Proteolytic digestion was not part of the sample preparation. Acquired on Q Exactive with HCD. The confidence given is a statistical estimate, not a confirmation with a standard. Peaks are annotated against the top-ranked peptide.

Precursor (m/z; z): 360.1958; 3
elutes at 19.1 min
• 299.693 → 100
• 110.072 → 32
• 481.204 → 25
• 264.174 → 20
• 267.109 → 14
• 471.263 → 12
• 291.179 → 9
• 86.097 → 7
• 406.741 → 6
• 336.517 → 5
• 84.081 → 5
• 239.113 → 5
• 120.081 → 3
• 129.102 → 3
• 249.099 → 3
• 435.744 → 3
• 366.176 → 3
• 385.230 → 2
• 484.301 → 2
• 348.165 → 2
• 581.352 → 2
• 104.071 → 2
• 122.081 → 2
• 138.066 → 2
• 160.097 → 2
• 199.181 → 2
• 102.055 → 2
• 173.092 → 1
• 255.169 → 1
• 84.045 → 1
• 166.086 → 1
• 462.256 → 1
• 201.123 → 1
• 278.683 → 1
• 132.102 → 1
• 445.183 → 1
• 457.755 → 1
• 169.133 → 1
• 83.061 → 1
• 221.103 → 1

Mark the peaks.
- E-H2O immonium, 84.05
- E immonium, 102.06
- H immonium, 110.07
- a_2, 239.11
- b_2-H2O, 249.10
- b_2, 267.11
- y_5-NH3++, 291.18
- y_5++, 299.69
- b_3-H2O, 348.17
- b_3, 366.18
- y_3-NH3, 385.23
- y_7++, 406.74
- y_8-H2O++, 462.26
- y_8++, 471.26
- b_4, 481.20
- y_4-NH3, 484.30
- y_5-NH3, 581.35

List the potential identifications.
HEVDPVRRA
Assignment confidence: 0.99

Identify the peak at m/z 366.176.
m/z: 366.176 | Ion: b_3 | Description: the first 3 residues (HEV), charge 1+

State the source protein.
G1/S-specific cyclin-D2 (CCND2, P30279), residues 6 to 14.

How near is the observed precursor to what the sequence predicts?
The m/z should be 360.1966 in theory, so the error is -2.2 ppm.

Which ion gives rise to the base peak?
The peak at m/z 299.693 is assigned to y_5++, which represents the last 5 residues (PVRRA), charge 2+.